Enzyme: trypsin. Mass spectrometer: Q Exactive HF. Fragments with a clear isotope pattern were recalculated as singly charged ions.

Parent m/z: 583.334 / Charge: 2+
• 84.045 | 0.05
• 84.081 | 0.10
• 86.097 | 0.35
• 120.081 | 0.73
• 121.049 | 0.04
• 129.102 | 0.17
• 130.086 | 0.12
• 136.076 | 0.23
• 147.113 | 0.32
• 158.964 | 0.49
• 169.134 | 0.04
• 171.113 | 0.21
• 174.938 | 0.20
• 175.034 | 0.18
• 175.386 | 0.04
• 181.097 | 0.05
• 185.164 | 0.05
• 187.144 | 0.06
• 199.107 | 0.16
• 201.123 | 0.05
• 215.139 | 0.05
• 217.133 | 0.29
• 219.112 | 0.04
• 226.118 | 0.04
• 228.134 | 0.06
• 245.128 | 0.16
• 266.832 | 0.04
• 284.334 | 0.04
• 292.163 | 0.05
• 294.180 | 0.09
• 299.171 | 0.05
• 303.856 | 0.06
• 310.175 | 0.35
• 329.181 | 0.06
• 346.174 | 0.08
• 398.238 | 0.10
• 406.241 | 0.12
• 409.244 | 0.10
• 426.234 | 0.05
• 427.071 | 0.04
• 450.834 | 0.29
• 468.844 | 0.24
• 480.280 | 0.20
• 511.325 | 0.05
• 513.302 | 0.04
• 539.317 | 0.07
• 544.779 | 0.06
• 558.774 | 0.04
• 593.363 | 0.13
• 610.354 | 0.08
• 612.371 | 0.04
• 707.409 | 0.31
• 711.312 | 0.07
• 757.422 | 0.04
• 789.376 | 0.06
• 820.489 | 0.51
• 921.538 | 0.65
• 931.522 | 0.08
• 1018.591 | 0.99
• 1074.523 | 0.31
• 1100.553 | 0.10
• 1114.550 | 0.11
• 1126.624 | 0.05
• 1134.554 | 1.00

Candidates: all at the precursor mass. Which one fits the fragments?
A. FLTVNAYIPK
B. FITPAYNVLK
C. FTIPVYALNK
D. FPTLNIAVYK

It's D: FPTLNIAVYK. b and y ions matched: 2 for A, 3 for B, 3 for C and 12 for D.

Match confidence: confident, 99%
Ion assignments: 84.081 [immonium K-NH3]; 86.097 [immonium L/I]; 120.081 [immonium F]; 129.102 [y1-H2O]; 130.086 [y1-NH3]; 136.076 [immonium Y]; 147.113 [y1]; 171.113 [AV internal]; 181.097 [PT-H2O internal]; 187.144 [TL-CO internal]; 199.107 [PT internal]; 215.139 [TL internal]; 217.133 [a2]; 228.134 [LN internal]; 245.128 [b2]; 292.163 [y2-H2O]; 299.171 [NIA internal]; 310.175 [y2]; 329.181 [TLN internal]; 346.174 [b3]; 398.238 [NIAV internal]; 409.244 [y3]; 426.234 [PTLN internal]; 480.280 [y4]; 539.317 [PTLNI internal]; 593.363 [y5]; 610.354 [PTLNIA internal]; 707.409 [y6]; 757.422 [b7]; 820.489 [y7]; 921.538 [y8]; 1018.591 [y9]